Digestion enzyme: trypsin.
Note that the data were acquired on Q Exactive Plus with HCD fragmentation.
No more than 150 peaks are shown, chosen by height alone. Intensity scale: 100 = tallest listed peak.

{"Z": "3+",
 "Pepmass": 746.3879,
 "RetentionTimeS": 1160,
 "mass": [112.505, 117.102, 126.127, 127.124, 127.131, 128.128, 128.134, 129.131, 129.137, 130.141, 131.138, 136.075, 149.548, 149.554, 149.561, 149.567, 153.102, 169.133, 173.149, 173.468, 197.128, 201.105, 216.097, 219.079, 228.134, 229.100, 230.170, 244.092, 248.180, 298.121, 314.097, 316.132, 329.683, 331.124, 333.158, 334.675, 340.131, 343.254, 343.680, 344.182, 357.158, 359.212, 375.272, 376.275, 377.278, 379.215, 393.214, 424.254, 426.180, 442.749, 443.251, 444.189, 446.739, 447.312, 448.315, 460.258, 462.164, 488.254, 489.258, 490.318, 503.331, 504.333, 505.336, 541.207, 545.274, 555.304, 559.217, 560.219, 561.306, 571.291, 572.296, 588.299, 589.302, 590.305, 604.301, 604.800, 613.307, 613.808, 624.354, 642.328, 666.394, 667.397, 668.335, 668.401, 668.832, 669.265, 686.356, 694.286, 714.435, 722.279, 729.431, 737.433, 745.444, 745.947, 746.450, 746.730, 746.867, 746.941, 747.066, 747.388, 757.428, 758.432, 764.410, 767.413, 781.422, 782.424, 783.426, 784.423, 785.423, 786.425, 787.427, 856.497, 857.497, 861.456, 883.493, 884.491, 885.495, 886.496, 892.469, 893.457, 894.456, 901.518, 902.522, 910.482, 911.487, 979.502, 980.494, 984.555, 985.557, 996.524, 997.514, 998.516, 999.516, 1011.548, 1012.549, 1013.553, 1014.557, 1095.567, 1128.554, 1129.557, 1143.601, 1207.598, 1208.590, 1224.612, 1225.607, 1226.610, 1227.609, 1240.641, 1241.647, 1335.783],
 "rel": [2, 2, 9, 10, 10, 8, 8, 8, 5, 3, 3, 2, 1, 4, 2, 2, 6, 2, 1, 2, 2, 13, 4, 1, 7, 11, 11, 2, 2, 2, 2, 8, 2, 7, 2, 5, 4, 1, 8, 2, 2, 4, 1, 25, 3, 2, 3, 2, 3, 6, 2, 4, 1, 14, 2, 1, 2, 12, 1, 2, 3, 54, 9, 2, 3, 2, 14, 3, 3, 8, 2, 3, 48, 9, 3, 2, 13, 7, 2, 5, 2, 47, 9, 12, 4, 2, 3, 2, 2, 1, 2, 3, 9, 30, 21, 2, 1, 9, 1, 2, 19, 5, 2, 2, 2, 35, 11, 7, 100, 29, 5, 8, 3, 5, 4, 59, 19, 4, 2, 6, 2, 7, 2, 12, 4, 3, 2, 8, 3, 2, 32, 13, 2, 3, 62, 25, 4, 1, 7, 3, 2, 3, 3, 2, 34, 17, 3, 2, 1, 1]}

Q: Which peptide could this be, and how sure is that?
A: [TMT6plex]-EETPVVQPMSQDYGAK[TMT6plex]
Posterior probability: 0.99

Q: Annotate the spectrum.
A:
376.275: y1 +K[TMT6plex]
447.312: y2 +A
504.333: y3 +G
667.397: y4 +Y
782.424: y5 +D
910.482: y6 +Q
997.514: y7 +S
1128.554: y8 +M
1225.607: y9 +P
613.307: y9++
359.212: b1 +[TMT6plex]-E
488.254: b2 +E
589.302: b3 +T
686.356: b4 +P
785.423: b5 +V
884.491: b6 +V
1012.549: b7 +Q
1240.641: b9 +PM
764.410: y5-H2O
892.469: y6-H2O
893.457: y6-NH3
446.739: y6-H2O++
979.502: y7-H2O
1207.598: y9-H2O
604.301: y9-H2O++
571.291: b3-H2O
767.413: b5-H2O
460.258: a2
561.306: a3
757.428: a5
856.497: a6
984.555: a7
169.133: internal PV-CO
197.128: internal PV
201.105: internal PM-CO
216.097: internal SQ
219.079: internal MS
228.134: internal VQ
229.100: internal PM
244.092: internal QD
298.121: internal PMS-H2O
316.132: internal PMS
331.124: internal SQD
357.158: internal QPM
424.254: internal PVVQ
444.189: internal QPMS
462.164: internal MSQD
559.217: internal PMSQD
722.279: internal PMSQDY
136.075: imm. Y
230.170: intact tag
126.127: tag reporter
127.124: tag reporter
127.131: tag reporter
128.128: tag reporter
128.134: tag reporter
129.131: tag reporter
129.137: tag reporter
130.141: tag reporter
131.138: tag reporter
377.278: y1 isotope
448.315: y2 isotope
489.258: b2 isotope
505.336: y3 isotope
560.219: internal PMSQD isotope
572.296: b3-H2O isotope
590.305: b3 isotope
604.800: y9-H2O++ isotope
613.808: y9++ isotope
668.401: y4 isotope
758.432: a5 isotope
783.426: y5 isotope
784.423: y5 2nd isotope
786.425: b5 isotope
787.427: b5 2nd isotope
857.497: a6 isotope
885.495: b6 isotope
886.496: b6 2nd isotope
894.456: y6-NH3 isotope
911.487: y6 isotope
985.557: a7 isotope
998.516: y7 isotope
999.516: y7 2nd isotope
1013.553: b7 isotope
1014.557: b7 2nd isotope
1129.557: y8 isotope
1226.610: y9 isotope
1227.609: y9 2nd isotope
1241.647: b9 isotope

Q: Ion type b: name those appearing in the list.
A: b1, b2, b3, b4, b5, b6, b7 and b9.

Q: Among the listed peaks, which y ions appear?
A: y1, y2, y3, y4, y5, y6, y7, y8 and y9.